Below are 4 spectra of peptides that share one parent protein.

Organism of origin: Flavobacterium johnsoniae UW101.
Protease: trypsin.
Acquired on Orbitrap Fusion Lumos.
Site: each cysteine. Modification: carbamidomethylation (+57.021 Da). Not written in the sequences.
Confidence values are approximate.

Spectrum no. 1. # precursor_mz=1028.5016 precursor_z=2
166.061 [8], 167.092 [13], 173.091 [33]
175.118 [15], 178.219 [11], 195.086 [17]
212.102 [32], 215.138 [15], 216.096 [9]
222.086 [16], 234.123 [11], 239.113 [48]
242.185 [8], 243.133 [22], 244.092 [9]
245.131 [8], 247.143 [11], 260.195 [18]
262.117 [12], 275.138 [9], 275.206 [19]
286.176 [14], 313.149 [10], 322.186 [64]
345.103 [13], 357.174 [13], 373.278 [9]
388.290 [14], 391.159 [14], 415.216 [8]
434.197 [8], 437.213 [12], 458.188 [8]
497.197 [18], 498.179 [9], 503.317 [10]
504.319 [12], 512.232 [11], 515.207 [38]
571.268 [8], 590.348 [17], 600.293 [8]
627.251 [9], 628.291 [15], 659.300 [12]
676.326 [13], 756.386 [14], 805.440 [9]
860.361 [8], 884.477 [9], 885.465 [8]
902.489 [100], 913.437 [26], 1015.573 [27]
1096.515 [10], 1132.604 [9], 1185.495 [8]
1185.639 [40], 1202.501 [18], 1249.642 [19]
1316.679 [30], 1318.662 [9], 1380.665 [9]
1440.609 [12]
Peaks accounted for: 173.09 is b2, 275.21 is y2, 286.18 is b3, 313.15 is int PNT, 357.17 is int LEN, 388.29 is y3, 391.16 is int ENF, 415.22 is b4, 503.32 is y4, 512.23 is b5-NH3, 515.21 is int PNTSD, 590.35 is y5, 628.29 is int PNTSDI, 659.30 is b6-NH3, 676.33 is b6, 805.44 is y7, 884.48 is y8-H2O, 885.47 is y8-NH3, 902.49 is y8, 1015.57 is y9, 1185.64 is y11-CH4SO, 1249.64 is y11, 1316.68 is y12-CH4SO
Likeliest peptide: TALENFMSM(+15.99)LPNTSDIKK
How sure: 98%
Competing matches: none

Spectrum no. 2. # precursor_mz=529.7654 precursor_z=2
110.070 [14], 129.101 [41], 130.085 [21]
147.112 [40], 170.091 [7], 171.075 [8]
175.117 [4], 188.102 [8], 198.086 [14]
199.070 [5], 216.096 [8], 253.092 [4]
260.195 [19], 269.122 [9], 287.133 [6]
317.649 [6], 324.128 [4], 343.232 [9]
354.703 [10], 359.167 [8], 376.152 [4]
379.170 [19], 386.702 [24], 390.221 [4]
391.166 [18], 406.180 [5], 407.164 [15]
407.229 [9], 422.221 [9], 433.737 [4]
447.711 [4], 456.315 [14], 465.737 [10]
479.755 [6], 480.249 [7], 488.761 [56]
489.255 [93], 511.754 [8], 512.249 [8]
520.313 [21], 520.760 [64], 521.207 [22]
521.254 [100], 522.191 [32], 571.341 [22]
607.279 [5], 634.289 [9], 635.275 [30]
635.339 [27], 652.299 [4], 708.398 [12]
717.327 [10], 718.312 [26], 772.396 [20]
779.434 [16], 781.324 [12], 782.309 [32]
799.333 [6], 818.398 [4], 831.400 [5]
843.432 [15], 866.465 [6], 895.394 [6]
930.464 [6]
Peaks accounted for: 110.07 is H immonium, 129.10 is y1-H2O, 130.09 is y1-NH3, 147.11 is y1, 188.10 is a2, 198.09 is b2-H2O, 199.07 is b2-NH3, 216.10 is b2, 253.09 is int HD, 260.20 is y2, 269.12 is b3-H2O, 287.13 is b3, 317.65 is b6-H2O(2+), 324.13 is int AHD, 343.23 is y3-CH4SO, 354.70 is y6-CH4SO(2+), 376.15 is int DLM(+15.99), 386.70 is y6(2+), 390.22 is y7-CH4SO(2+), 391.17 is b7-H2O(2+), 406.18 is b4-H2O, 407.16 is b4-NH3, 407.23 is y3, 422.22 is y7(2+), 433.74 is y8-CH4SO(2+), 447.71 is b8-H2O(2+), 456.32 is y4-CH4SO, 465.74 is y8(2+), 520.31 is y4, 520.76 is prec-H2O(2+), 521.21 is b5-H2O, 521.25 is prec-NH3(2+), 522.19 is b5-NH3, 571.34 is y5-CH4SO, 634.29 is b6-H2O, 635.28 is b6-NH3, 635.34 is y5, 652.30 is b6, 708.40 is y6-CH4SO, 772.40 is y6, 779.43 is y7-CH4SO, 781.32 is b7-H2O, 782.31 is b7-NH3, 799.33 is b7, 843.43 is y7, 866.47 is y8-CH4SO, 895.39 is b8-NH3, 930.46 is y8
Likeliest peptide: QSAHDLM(+15.99)IK
How sure: 99%
Competing matches: none

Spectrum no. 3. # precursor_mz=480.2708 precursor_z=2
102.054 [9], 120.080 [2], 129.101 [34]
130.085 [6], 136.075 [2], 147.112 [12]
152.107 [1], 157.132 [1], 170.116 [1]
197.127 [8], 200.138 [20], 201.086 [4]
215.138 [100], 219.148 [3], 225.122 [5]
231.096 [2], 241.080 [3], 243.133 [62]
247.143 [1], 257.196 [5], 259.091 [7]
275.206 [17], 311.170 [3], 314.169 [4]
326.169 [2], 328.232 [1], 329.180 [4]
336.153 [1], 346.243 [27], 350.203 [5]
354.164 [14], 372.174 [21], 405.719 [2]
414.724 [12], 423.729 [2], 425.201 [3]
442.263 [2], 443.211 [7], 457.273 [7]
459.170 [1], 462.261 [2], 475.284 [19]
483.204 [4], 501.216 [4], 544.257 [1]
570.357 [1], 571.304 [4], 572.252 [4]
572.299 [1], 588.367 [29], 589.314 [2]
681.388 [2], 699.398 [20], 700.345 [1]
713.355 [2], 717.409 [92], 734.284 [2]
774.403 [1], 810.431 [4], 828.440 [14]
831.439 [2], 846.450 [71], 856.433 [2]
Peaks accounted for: 102.05 is E immonium, 129.10 is y1-H2O, 130.09 is y1-NH3, 147.11 is y1, 200.14 is int AK, 201.09 is int EA, 215.14 is a2, 225.12 is b2-H2O, 231.10 is int EE-CO, 241.08 is int EE-H2O, 243.13 is b2, 257.20 is y2-H2O, 259.09 is int EE, 275.21 is y2, 311.17 is int EAK-H2O, 314.17 is int LEA, 328.23 is y3-H2O, 329.18 is int EAK, 346.24 is y3, 350.20 is y6-H2O(2+), 354.16 is b3-H2O, 372.17 is b3, 414.72 is y7-H2O(2+), 423.73 is y7(2+), 442.26 is int LEAK, 443.21 is int ELEA, 457.27 is y4-H2O, 475.28 is y4, 501.22 is int EELE, 570.36 is y5-H2O, 588.37 is y5, 699.40 is y6-H2O, 717.41 is y6, 828.44 is y7-H2O, 846.45 is y7
Likeliest peptide: LEELEAKK
How sure: 99%
Competing matches: none

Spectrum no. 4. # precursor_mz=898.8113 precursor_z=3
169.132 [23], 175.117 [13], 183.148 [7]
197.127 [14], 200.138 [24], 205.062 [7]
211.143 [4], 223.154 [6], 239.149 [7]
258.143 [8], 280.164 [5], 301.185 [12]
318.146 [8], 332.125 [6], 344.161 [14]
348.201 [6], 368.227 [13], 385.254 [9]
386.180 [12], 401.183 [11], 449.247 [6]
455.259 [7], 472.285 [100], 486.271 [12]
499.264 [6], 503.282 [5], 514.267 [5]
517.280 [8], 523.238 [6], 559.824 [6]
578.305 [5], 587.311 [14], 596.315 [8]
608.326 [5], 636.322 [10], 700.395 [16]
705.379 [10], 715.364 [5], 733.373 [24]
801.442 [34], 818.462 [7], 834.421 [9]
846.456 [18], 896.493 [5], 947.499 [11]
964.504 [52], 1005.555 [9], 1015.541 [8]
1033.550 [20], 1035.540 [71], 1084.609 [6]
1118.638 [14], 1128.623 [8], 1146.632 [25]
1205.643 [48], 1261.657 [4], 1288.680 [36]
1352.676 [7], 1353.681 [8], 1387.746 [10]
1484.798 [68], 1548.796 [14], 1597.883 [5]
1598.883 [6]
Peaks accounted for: 169.13 is int PV-CO, 175.12 is y1, 183.15 is int PL-CO, 197.13 is int PV, 200.14 is b2, 205.06 is int M(+15.99)G, 211.14 is int PL, 301.19 is b3, 318.15 is int M(+15.99)GL, 344.16 is int PVM(+15.99), 348.20 is int PLH, 368.23 is y3-NH3, 385.25 is y3, 386.18 is int HTF, 401.18 is int PVM(+15.99)G, 449.25 is int TPLH, 455.26 is y4-NH3, 472.29 is y4, 499.26 is int LHTF, 514.27 is int PVM(+15.99)GL, 517.28 is b9(2+), 523.24 is int HTFH, 587.31 is y5, 596.32 is int PLHTF, 700.40 is y6, 733.37 is int PLHTFH, 801.44 is y7, 896.49 is b8, 947.50 is b17(2+), 964.50 is y8, 1005.56 is a9, 1015.54 is b9-H2O, 1033.55 is b9, 1035.54 is y9, 1118.64 is a10, 1128.62 is b10-H2O, 1146.63 is b10, 1205.64 is y11, 1288.68 is y12-CH4SO, 1352.68 is y12, 1353.68 is y12 iso1, 1387.75 is y13-CH4SO, 1484.80 is y14-CH4SO, 1548.80 is y14, 1597.88 is y15-CH4SO, 1598.88 is y15-CH4SO iso1
Likeliest peptide: AKTPLHTFHIPVM(+15.99)GLAYTIDSPIR
How sure: 99%
Competing matches: none

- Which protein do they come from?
  Uncharacterized protein (Fjoh_0504, A5FMM2).

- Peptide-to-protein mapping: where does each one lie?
  AKTPLHTFHIPVMGLAYTIDSPIR (2-25), TALENFMSMLPNTSDIKK (100-117), QSAHDLMIK (283-291), LEELEAKK (429-436).

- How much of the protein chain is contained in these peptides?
  Of the 602 residues in the protein, the peptides cover 59, or 10%.